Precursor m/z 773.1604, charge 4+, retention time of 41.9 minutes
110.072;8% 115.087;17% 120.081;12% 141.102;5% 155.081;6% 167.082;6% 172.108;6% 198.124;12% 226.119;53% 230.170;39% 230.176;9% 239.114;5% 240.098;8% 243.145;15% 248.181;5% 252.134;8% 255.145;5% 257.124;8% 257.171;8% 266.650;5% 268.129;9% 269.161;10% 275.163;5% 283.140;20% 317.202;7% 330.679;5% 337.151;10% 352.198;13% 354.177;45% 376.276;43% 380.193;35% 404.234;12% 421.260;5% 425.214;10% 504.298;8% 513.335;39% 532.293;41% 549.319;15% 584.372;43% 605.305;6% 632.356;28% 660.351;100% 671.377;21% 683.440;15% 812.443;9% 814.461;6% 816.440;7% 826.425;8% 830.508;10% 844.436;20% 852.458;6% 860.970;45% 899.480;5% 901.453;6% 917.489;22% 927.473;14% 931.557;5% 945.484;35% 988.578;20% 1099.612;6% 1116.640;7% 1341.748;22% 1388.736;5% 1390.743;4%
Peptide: [TMT6plex]-SSQQPSTPQQAPPGQPQQGTFVAHK[TMT6plex]
Match confidence: near certain
Formula: C129[13C]8H215N37[15N]2O42
Cleavages seen: 17 of 24
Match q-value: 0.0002
Protein: Zinc finger CCCH domain-containing protein 18 (ZC3H18, Q86VM9)
Order not fixed by the main ion series: P5-S6, P8-A11, P13-Q15, P16-Q17
Ion assignments:
110.072;8% [immonium H] 115.087;17% [?] 120.081;12% [immonium F] 141.102;5% [?] 155.081;6% [int(PG)] 167.082;6% [?] 172.108;6% [?] 198.124;12% [int(QP-CO)] 226.119;53% [int(QP)] 230.170;39% [cleaved tag] 230.176;9% [?] 239.114;5% [?] 240.098;8% [?] 243.145;15% [?] 248.181;5% [?] 252.134;8% [int(PPG)] 255.145;5% [?] 257.124;8% [int(QQ)] 257.171;8% [y2^2+] 266.650;5% [?] 268.129;9% [?] 269.161;10% [?] 275.163;5% [?] 283.140;20% [int(PGQ)] 317.202;7% [b1] 330.679;5% [?] 337.151;10% [?] 352.198;13% [?] 354.177;45% [int(QQP)] 376.276;43% [y1] 380.193;35% [int(PPGQ)] 404.234;12% [b2] 421.260;5% [?] 425.214;10% [int(PQQA)] 504.298;8% [a3] 513.335;39% [y2] 532.293;41% [b3] 549.319;15% [?] 584.372;43% [y3] 605.305;6% [int(PPGQPQ)] 632.356;28% [a4] 660.351;100% [b4] 671.377;21% [y10^2+] 683.440;15% [y4] 812.443;9% [y13^2+] 814.461;6% [?] 816.440;7% [a6] 826.425;8% [b6-H2O] 830.508;10% [y5] 844.436;20% [b6] 852.458;6% [y14-NH3^2+] 860.970;45% [y14^2+] 899.480;5% [?] 901.453;6% [?] 917.489;22% [a7] 927.473;14% [b7-H2O] 931.557;5% [y6] 945.484;35% [b7] 988.578;20% [y7] 1099.612;6% [y8-NH3] 1116.640;7% [y8] 1341.748;22% [y10] 1388.736;5% [?] 1390.743;4% [?]

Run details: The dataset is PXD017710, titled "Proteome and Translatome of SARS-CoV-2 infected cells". Species sampled: Homo sapiens. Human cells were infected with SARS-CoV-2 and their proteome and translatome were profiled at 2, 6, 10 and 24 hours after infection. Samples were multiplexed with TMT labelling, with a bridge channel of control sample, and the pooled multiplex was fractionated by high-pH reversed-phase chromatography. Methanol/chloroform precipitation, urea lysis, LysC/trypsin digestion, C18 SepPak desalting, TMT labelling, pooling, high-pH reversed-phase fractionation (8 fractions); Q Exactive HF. Conditions of this sample: run type: fraction series; material: cells; fraction: 5. Proteolytic enzyme: trypsin. The instrument in this experiment was Q Exactive HF; ions were fragmented by HCD.